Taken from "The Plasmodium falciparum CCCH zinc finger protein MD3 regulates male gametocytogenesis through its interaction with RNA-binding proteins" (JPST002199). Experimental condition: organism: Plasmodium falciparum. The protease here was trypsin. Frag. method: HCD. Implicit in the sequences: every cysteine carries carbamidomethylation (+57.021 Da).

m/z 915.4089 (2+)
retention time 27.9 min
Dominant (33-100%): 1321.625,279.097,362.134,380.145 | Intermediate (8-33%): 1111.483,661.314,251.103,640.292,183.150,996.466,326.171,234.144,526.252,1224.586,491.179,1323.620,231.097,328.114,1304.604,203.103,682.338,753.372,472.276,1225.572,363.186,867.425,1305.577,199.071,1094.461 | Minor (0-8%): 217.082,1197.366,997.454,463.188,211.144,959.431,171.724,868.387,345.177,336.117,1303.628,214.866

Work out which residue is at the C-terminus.
Lysine (K).

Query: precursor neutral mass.
1828.803 Da, where the mass equals 2 times (m/z − 1.00728).

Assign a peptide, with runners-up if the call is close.
YDTEPLDENLNYESK
Reliability: 99%
Runners-up: none close

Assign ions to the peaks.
[(183.150, "int PL-CO"), (199.071, "int DT-H2O"), (203.103, "int TE-CO"), (211.144, "int PL"), (217.082, "int DT"), (231.097, "int TE"), (234.144, "y(2)"), (251.103, "a(2)"), (279.097, "b(2)"), (326.171, "int PLD"), (345.177, "y(3)-H2O"), (362.134, "b(3)-H2O"), (363.186, "y(3)"), (380.145, "b(3)"), (491.179, "b(4)-H2O"), (526.252, "y(4)"), (640.292, "y(5)"), (661.314, "y(11)++"), (682.338, "int PLDENL"), (753.372, "y(6)"), (867.425, "y(7)"), (996.466, "y(8)"), (1094.461, "y(9)-NH3"), (1111.483, "y(9)"), (1224.586, "y(10)"), (1303.628, "y(11)-H2O"), (1304.604, "y(11)-NH3"), (1321.625, "y(11)")]

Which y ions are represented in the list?
y2, y3, y4, y5, y6, y7, y8, y9, y10 and y11.

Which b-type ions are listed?
b2 and b3.

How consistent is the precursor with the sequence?
The mass error is +1.6 ppm, as the calculated m/z is 915.4074.